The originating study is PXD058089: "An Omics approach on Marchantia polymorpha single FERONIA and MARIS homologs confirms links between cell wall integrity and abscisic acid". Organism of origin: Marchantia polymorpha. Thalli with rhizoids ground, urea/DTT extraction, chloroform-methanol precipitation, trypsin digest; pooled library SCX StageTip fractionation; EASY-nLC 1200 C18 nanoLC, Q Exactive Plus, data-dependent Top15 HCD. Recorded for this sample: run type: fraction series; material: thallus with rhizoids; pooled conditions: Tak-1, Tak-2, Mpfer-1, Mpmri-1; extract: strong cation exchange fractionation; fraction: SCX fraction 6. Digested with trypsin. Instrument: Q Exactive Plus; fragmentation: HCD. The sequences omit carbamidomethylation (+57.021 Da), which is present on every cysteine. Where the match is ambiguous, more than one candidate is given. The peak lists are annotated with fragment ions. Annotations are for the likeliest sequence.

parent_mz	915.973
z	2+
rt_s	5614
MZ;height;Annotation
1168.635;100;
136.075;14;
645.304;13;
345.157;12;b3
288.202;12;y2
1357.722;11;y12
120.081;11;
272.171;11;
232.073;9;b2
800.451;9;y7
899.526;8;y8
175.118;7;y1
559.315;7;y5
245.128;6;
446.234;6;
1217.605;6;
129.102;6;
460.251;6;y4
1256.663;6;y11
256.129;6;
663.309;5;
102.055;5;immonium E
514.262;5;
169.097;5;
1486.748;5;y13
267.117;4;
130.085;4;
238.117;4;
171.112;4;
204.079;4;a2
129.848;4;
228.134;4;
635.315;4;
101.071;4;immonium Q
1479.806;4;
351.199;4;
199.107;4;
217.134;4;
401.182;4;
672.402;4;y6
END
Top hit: CALETDELVQIVGDIR
ID confidence: very likely
Formula: C77H131N21O28S | Calculated mass: 1829.9193 Da | Share of listed intensity explained: 31% | Cleavages seen: 11 of 15 | Residues the ladder does not order: C1-A2, D6-L8, G13-D14